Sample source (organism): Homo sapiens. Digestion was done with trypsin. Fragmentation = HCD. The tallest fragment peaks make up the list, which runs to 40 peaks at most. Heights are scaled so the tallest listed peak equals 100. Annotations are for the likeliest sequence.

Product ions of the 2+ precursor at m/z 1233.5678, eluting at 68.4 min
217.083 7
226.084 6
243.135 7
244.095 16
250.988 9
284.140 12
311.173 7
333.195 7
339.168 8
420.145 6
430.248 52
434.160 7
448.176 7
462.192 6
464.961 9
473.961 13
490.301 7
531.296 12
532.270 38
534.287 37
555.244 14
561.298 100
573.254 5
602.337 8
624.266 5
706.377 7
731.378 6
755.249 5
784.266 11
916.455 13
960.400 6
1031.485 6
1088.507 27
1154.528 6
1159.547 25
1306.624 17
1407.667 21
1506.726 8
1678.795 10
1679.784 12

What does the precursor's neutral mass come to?
M = (m/z − 1.00728) × 2 = 2465.121 Da.

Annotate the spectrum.
333.195 -> y2 +WK, 430.248 -> y3 +P, 531.296 -> y4 +T, 602.337 -> y5 +A, 731.378 -> y6 +E, 916.455 -> y8 +GQ, 1031.485 -> y9 +D, 1088.507 -> y10 +G, 1159.547 -> y11 +A, 1306.624 -> y12 +F, 1407.667 -> y13 +T, 1506.726 -> y14 +V, 1678.795 -> y16 +GD, 244.095 -> b2 +EN, 573.254 -> b5 +IDT, 960.400 -> b9, 226.084 -> b2-H2O, 339.168 -> b3-H2O, 555.244 -> b5-H2O, 217.083 -> int. DT, 284.140 -> int. PW, 1679.784 -> y16 iso1

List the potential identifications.
ENIDTSQGDVTFAGDGQEATPWK - very high, 99%

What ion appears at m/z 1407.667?
Assignment for m/z 1407.667: y13, i.e. the last 13 residues (TFAGDGQEATPWK), charge 1+.

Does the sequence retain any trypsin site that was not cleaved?
No site was missed.

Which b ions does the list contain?
b2, b5 and b9.

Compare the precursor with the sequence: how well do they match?
m/z calculated: 1233.5564. Resulting error: +9.2 ppm.